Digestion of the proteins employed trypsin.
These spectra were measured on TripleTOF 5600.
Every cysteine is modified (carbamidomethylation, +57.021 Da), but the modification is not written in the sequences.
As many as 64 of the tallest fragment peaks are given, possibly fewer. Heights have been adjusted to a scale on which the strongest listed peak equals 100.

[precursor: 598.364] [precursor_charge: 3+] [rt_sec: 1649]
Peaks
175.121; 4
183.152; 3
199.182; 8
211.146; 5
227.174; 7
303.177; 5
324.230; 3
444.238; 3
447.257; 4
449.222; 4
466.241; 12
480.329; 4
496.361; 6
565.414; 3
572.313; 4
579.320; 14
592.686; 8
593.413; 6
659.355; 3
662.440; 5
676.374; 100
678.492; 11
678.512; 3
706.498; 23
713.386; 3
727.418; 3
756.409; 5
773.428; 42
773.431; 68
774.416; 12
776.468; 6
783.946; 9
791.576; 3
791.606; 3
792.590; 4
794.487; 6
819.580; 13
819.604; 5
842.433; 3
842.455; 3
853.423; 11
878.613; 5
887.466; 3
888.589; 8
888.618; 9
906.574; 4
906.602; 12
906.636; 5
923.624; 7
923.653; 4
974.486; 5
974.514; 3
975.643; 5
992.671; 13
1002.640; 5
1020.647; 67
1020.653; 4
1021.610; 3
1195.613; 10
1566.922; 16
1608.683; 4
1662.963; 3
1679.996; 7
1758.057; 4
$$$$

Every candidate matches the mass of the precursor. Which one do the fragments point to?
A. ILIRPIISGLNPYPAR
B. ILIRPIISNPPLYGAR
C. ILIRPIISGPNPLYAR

Choose B, ILIRPIISNPPLYGAR. Matched b and y ions: 14 for A, 20 for B and 14 for C.

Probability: 0.99
Fragment assignments:
y1	175.121
y3	303.177
y4	466.241
y5	579.320
y6	676.374
y7	773.431
y8	887.466
y8²⁺	444.238
y9	974.514
y13²⁺	727.418
y14	1566.922
y14²⁺	783.946
y15	1679.996
b2	227.174
b4	496.361
b5	593.413
b6	706.498
b7	819.580
b8	906.602
b9	1020.653
y4-NH3	449.222
y6-NH3	659.355
y7-NH3	756.409
y15-NH3	1662.963
b8-H2O	888.589
b9-H2O	1002.640
a2	199.182
a5	565.414
a8	878.613
prec-NH3³⁺	592.686
int PI	211.146
int PII	324.230
int LIRP	480.329